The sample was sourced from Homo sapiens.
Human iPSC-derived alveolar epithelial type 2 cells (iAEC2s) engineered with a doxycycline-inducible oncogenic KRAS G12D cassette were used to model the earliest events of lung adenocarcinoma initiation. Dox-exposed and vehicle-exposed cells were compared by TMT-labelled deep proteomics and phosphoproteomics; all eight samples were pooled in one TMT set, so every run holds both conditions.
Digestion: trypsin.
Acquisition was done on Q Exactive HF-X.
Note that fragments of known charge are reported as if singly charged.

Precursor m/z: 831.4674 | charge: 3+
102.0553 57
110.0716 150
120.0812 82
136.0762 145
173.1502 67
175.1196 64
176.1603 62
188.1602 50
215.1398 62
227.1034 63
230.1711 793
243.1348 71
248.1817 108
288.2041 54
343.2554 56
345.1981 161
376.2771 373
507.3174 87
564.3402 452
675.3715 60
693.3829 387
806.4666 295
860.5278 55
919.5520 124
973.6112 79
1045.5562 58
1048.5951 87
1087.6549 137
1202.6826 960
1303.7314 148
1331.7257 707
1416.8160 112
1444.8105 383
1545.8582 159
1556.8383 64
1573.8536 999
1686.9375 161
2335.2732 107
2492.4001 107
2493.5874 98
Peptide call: (tmt)-DGK(tmt)TLNDELEIIEGMK(tmt) - 0.99
PTMs: a TMT 6/10/11-plex tag on the N-terminus, a TMT 6/10/11-plex tag on K3 and a TMT 6/10/11-plex tag on K16 | Chemical formula: C100[13C]12H189N22[15N]3O35S | Calculated monoisotopic mass: 2491.3812 Da | Precursor error: -0.3 ppm | Matched intensity: 86% | Bonds covered: 13 of 15 | From protein: 60 kDa heat shock protein, mitochondrial (HSPD1, P10809) | Taxon: Homo sapiens | Measured neutral mass: 2491.380 Da | Order not shown by the fragments: G2-T4
Explained peaks: 102.0553 -> imm(E), 215.1398 -> int. TL, 230.1711 -> whole tag, 243.1348 -> int. EL, 345.1981 -> b1, 376.2771 -> y1, 507.3174 -> y2, 564.3402 -> y3, 675.3715 -> y4-H2O, 693.3829 -> y4, 806.4666 -> y5, 860.5278 -> b4, 919.5520 -> y6, 973.6112 -> b5, 1048.5951 -> y7, 1087.6549 -> b6, 1202.6826 -> b7, 1303.7314 -> a8, 1331.7257 -> b8, 1416.8160 -> a9, 1444.8105 -> b9, 1545.8582 -> a10, 1556.8383 -> b10-NH3, 1573.8536 -> b10, 1686.9375 -> b11, 2492.4001 -> precursor